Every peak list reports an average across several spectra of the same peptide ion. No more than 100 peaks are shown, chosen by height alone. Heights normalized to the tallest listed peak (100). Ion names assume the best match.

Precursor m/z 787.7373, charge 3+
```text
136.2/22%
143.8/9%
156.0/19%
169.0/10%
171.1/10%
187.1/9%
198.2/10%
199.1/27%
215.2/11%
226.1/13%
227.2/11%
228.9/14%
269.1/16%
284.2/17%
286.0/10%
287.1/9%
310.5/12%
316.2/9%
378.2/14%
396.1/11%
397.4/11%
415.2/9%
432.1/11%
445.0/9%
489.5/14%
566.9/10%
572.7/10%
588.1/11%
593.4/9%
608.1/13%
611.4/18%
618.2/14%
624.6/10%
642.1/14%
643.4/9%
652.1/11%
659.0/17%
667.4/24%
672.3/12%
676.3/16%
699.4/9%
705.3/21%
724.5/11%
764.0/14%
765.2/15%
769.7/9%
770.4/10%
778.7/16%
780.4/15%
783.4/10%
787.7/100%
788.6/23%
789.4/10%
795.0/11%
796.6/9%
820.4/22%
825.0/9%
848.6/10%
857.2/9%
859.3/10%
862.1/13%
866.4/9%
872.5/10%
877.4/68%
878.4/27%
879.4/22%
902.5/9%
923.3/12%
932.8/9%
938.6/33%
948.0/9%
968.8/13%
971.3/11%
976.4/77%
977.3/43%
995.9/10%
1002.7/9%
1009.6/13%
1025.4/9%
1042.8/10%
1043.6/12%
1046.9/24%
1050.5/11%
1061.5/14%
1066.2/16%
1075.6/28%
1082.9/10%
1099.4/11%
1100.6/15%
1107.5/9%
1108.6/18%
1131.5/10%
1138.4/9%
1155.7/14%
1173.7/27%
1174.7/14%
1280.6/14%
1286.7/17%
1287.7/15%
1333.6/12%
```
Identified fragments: {"976.4": "y9", "877.4": "y8", "977.3": "y9 isotope", "1075.6": "y10", "878.4": "y8 isotope", "199.1": "a2", "1173.7": "b11", "1046.9": "b20++", "820.4": "y7", "136.2": "imm Y", "705.3": "y6", "611.4": "b6", "1286.7": "b12", "269.1": "y2", "1287.7": "b12 isotope", "1174.7": "b11 isotope", "1155.7": "b11-H2O", "618.2": "y5", "724.5": "b7", "432.1": "y3", "652.1": "y12++", "872.5": "b17++", "415.2": "b4", "1002.7": "b9", "593.4": "b6-H2O"}
Possible peptides:
1. LLTSPVLYN(+0.98)GNLVVGDSEGYLH, good
Modified residues: deamidation on N9; Elemental formula: C107H165N25O35; Bonds covered: 14 of 21; Protein: Outer membrane protein assembly factor BamB (bamB, P77774); Location: 326-347; Organism: Escherichia coli; Order not shown by the fragments: L1-S4, P5-V6, Y8-N9, E18-G19, L21-H22

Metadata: Organism(s): Escherichia coli. Fragmentation type: HCD. Fragment masses are of low resolution, good to about 0.5 m/z.